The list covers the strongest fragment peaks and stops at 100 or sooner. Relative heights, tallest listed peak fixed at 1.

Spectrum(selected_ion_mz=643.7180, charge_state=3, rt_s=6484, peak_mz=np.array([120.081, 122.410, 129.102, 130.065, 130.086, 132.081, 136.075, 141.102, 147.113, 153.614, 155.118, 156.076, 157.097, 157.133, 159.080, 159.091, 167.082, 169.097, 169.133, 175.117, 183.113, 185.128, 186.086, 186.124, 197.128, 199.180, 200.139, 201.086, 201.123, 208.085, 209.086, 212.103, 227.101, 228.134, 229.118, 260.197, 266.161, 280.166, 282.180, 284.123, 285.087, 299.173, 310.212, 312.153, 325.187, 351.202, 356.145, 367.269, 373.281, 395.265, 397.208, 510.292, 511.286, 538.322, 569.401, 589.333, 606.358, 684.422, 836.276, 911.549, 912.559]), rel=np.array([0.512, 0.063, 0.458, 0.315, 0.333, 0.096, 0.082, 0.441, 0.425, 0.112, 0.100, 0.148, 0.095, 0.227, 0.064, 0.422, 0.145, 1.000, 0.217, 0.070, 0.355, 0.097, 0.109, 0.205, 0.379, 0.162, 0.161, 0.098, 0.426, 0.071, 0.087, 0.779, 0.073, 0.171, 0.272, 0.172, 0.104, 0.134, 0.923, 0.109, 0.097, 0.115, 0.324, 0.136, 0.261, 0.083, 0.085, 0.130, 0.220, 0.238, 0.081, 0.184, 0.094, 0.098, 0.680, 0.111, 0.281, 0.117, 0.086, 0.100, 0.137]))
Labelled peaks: {"y1-18": 129.102, "y1-17": 130.086, "y1": 147.113, "a2": 201.123, "b2": 229.118, "y2": 260.197, "internal PAL": 282.180, "internal DPA": 284.123, "internal NLA": 299.173, "internal PVL": 310.212, "internal DPV": 312.153, "internal LPN": 325.187, "y3": 373.281, "internal PALL": 395.265, "b4": 397.208, "b5": 510.292, "y5": 569.401, "internal PALLPN": 606.358, "y6": 684.422, "y8": 911.549}
Candidate: LDPALLPNLANLDPVLLK, probability 99%
Precursor error: -1.3 ppm
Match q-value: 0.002
Order taken from the database: L1-D2, P3-A4, L6-A10, N11-L12, P14-V15

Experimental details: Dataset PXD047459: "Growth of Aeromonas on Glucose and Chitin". The study's record names Aeromonas bestiarum and Aeromonas rivuli. The sample: strain: DSM 13956; material: culture supernatant (secretome); medium: M9 minimal medium with amorphous chitin 0.5 g/L. Enzyme: trypsin. Fragment spectra were generated by HCD and measured on Q Exactive HF.